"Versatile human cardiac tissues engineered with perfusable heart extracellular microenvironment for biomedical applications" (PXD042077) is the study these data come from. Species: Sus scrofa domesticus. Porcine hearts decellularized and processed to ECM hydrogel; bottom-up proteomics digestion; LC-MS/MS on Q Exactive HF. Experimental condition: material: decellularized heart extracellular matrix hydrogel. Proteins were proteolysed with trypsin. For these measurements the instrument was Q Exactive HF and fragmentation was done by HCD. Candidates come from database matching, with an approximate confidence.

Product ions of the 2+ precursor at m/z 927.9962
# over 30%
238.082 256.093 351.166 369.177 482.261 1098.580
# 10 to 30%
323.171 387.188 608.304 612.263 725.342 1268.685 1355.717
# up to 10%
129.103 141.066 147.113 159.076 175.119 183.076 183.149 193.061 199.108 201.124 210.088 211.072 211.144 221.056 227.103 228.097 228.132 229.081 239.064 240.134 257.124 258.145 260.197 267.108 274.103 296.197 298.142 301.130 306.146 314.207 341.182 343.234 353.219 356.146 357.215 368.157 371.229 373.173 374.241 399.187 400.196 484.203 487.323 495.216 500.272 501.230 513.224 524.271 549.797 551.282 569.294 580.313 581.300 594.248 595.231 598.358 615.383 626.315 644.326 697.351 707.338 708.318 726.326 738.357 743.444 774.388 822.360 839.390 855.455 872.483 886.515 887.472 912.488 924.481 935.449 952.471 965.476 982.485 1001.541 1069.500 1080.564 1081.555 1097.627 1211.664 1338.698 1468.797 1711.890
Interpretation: (cam)-ESLLSGIPEEQQLNLK - moderate, 70% or another sequence or form - very low, 30%
Interpreted peaks: 147.113: y1, 260.197: y2, 374.241: y3, 487.323: y4, 615.383: y5, 743.444: y6, 872.483: y7, 1098.580: y9, 549.797: y9(2+), 1211.664: y10, 1268.685: y11, 1355.717: y12, 1468.797: y13, 274.103: b2, 387.188: b3, 500.272: b4, 644.326: b6, 129.103: y1-H2O, 357.215: y3-NH3, 598.358: y5-NH3, 855.455: y7-NH3, 1080.564: y9-H2O, 1081.555: y9-NH3, 1338.698: y12-NH3, 256.093: b2-H2O, 369.177: b3-H2O, 482.261: b4-H2O, 569.294: b5-H2O, 626.315: b6-H2O, 159.076: a1, 183.149: internal IP-CO, 199.108: internal PE-CO, 201.124: internal SL, 211.144: internal IP, 227.103: internal PE, 240.134: internal LSG-H2O, 257.124: internal QQ, 258.145: internal LSG, 296.197: internal SLL-H2O, 314.207: internal SLL, 356.146: internal PEE, 371.229: internal LLSG, 484.203: internal PEEQ, 612.263: internal PEEQQ, 725.342: internal PEEQQL